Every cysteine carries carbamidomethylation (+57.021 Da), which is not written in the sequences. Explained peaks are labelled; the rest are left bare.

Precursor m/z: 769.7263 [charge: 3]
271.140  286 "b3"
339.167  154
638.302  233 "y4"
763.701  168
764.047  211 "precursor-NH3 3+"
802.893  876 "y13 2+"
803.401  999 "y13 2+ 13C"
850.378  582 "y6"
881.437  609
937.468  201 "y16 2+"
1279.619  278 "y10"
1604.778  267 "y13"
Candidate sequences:
#1 QAAYIGVPVEGPFKPDHYRY (confidence 0.90)
Mods: none
Formula: C109H155N27O29
Calculated mass: 2306.1484 Da
Precursor error: +3.8 ppm
Intensity explained: 81%
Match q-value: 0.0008
Stretches of unproven order: Q1-A3, I5-V7, P8-E10, G11-K14, P15-D16, H17-Y20

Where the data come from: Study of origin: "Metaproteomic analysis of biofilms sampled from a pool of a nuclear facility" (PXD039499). Recorded for this sample: organism: biofilm bacterial community (Sphingomonas, Caulobacter, Acidovorax); material: biofilm scraped from pool wall; setting: storage pool for radioactive materials in a nuclear facility. Protein cleavage by trypsin. Measurements were performed with Q Exactive HF as the instrument.